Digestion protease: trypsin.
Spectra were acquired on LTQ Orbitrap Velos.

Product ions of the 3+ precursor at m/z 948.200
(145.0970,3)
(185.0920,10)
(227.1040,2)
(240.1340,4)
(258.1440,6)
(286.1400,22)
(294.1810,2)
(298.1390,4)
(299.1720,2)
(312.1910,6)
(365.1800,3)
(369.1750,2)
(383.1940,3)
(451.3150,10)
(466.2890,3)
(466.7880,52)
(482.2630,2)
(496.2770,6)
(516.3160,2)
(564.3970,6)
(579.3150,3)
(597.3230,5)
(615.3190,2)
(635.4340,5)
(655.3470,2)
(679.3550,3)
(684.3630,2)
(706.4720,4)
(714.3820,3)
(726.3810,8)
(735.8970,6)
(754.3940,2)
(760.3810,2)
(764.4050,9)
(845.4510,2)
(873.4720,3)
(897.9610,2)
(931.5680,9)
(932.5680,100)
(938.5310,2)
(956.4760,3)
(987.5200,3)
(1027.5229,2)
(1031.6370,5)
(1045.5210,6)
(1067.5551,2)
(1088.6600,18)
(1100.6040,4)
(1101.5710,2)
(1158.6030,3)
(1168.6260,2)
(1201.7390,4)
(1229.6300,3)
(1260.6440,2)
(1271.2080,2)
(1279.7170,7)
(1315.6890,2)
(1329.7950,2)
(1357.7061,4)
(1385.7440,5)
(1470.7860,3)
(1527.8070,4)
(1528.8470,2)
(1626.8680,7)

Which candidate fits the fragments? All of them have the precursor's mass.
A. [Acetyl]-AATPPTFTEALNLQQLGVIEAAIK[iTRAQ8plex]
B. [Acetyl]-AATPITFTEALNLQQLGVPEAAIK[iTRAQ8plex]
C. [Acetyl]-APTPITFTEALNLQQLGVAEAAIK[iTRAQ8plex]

Best fit: B
Matched b and y ions per candidate: 7 for A, 20 for B and 4 for C.

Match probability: 0.99
Fragment annotation: b2 = 185.0920, internal-PE = 227.1040, a3 = 258.1440, b3 = 286.1400, internal-TPI-H2O = 294.1810, internal-PEA = 298.1390, internal-ALN = 299.1720, internal-TPI = 312.1910, b4-H2O = 365.1800, internal-PEAA = 369.1750, b4 = 383.1940, y1 = 451.3150, y6 2+ = 466.7880, internal-PEAAI = 482.2630, b5 = 496.2770, y7 2+ = 516.3160, y2 = 564.3970, b6-H2O = 579.3150, b6 = 597.3230, y3 = 635.4340, y4 = 706.4720, b7-H2O = 726.3810, b8 = 845.4510, y6 = 932.5680, b9-H2O = 956.4760, b10-H2O = 1027.5229, y7 = 1031.6370, b10 = 1045.5210, y8 = 1088.6600, b11 = 1158.6030, y9 = 1201.7390, y10 = 1329.7950, b13 = 1385.7440